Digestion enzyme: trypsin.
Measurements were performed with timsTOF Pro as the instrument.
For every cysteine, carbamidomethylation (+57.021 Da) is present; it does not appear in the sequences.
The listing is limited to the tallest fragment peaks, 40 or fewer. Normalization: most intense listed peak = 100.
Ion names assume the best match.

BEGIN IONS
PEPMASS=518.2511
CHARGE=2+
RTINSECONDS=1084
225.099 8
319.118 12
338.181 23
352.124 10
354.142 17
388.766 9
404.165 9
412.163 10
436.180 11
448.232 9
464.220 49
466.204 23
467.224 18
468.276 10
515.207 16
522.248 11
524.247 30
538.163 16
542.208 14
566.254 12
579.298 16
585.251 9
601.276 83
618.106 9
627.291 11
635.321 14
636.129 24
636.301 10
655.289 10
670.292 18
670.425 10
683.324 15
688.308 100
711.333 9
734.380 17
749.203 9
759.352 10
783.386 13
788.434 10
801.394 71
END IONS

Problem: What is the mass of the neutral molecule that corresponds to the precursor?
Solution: 1034.488 Da, calculated as (m/z − 1.00728) × 2.

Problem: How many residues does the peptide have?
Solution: It contains 9 residues.

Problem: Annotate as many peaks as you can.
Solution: y4 = 464.220, y5 = 601.276, y6 = 688.308, y7 = 801.394, y6-H2O = 670.292, y7-H2O = 783.386, b6-H2O = 683.324, int(SH) = 225.099, int(LSH) = 338.181, int(SHE) = 354.142, int(LSHE) = 467.224

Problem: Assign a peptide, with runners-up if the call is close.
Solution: SFLSHEGMK
Est. probability: 0.98

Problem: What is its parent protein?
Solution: Fibrinogen alpha chain (A0A8K9XMZ6, Oncorhynchus mykiss), residues 574 to 582 (shared; other genes: 3).

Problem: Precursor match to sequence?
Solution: The expected m/z is 518.2500, making the error +2.1 ppm.

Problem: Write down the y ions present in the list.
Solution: y4, y5, y6 and y7.

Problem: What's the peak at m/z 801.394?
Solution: At m/z 801.394 the ion is y7, which denotes the last 7 residues (LSHEGMK), charge 1+.